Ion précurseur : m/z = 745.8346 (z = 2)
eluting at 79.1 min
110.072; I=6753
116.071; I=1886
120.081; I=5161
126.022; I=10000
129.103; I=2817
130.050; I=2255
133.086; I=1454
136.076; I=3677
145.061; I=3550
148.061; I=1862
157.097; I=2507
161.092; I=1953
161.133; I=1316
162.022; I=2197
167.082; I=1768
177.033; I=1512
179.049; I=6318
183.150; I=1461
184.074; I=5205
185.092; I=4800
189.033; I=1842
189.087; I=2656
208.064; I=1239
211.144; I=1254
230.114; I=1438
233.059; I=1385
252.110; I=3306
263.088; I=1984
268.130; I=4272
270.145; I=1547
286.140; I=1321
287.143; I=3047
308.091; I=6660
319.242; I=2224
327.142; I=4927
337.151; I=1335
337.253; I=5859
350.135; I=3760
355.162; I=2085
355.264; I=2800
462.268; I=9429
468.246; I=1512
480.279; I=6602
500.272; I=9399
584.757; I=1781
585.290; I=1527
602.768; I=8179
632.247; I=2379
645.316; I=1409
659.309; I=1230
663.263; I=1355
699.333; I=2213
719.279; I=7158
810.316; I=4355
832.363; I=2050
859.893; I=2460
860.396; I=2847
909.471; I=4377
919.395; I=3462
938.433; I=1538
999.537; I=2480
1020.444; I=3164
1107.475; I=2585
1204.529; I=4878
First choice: [Acetyl]-MLPSTSLSSSMHGN [99%]
Modifications: acetylation on the N-terminus
Elemental formula: C60H99N17O23S2
Share of listed intensity explained: 26%
Bonds covered: 8 of 13
Taxon: Mus musculus
Annotation:
110.072; I=6753 imm. H
116.071; I=1886 ?
120.081; I=5161 ?
126.022; I=10000 ?
129.103; I=2817 ?
130.050; I=2255 ?
133.086; I=1454 ?
136.076; I=3677 ?
145.061; I=3550 ?
148.061; I=1862 ?
157.097; I=2507 ?
161.092; I=1953 ?
161.133; I=1316 ?
162.022; I=2197 ?
167.082; I=1768 ?
177.033; I=1512 ?
179.049; I=6318 ?
183.150; I=1461 ?
184.074; I=5205 ?
185.092; I=4800 ?
189.033; I=1842 ?
189.087; I=2656 ?
208.064; I=1239 ?
211.144; I=1254 ?
230.114; I=1438 ?
233.059; I=1385 ?
252.110; I=3306 ?
263.088; I=1984 ?
268.130; I=4272 int. PST-H2O
270.145; I=1547 ?
286.140; I=1321 int. PST
287.143; I=3047 b2
308.091; I=6660 ?
319.242; I=2224 ?
327.142; I=4927 y3
337.151; I=1335 ?
337.253; I=5859 ?
350.135; I=3760 ?
355.162; I=2085 ?
355.264; I=2800 ?
462.268; I=9429 ?
468.246; I=1512 ?
480.279; I=6602 ?
500.272; I=9399 ?
584.757; I=1781 ?
585.290; I=1527 ?
602.768; I=8179 y12^2
632.247; I=2379 y6
645.316; I=1409 ?
659.309; I=1230 b6
663.263; I=1355 ?
699.333; I=2213 ?
719.279; I=7158 y7
810.316; I=4355 ?
832.363; I=2050 y8
859.893; I=2460 ?
860.396; I=2847 ?
909.471; I=4377 ?
919.395; I=3462 y9
938.433; I=1538 ?
999.537; I=2480 ?
1020.444; I=3164 y10
1107.475; I=2585 y11
1204.529; I=4878 y12

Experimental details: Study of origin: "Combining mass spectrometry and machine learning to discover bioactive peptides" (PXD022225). Source organism: Mus musculus. Sample details: material: liver; strain: C57BL/KS; genotype: Lepr db/+; health: lean control; time: age 15 weeks. No protease digestion was performed before the peptides were measured. These are HCD spectra.